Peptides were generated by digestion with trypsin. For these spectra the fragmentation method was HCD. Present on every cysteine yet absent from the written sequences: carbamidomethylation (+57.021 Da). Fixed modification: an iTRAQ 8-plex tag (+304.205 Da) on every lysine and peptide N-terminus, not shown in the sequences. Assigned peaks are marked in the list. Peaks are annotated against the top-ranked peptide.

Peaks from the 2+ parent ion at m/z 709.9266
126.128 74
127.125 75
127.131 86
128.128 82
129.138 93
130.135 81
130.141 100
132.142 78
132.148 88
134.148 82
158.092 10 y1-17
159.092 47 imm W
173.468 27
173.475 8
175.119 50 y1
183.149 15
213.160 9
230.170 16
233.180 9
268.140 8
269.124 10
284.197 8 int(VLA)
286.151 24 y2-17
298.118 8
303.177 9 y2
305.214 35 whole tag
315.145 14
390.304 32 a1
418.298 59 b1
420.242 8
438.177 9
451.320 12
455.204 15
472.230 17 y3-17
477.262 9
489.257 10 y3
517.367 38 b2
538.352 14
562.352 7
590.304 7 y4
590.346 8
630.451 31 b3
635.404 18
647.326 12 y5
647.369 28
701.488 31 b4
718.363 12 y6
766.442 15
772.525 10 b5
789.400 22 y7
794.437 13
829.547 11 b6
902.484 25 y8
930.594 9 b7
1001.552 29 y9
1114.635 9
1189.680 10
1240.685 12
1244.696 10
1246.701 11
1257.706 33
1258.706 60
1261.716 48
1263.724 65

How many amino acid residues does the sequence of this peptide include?
The peptide is 10 residues long.

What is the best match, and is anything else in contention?
- LVLAAGTWQR - confident, 99%

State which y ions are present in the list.
y1, y2, y3, y4, y5, y6, y7, y8 and y9.

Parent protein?
Elongation factor 3A (YEF3, P16521), residues 905 to 914.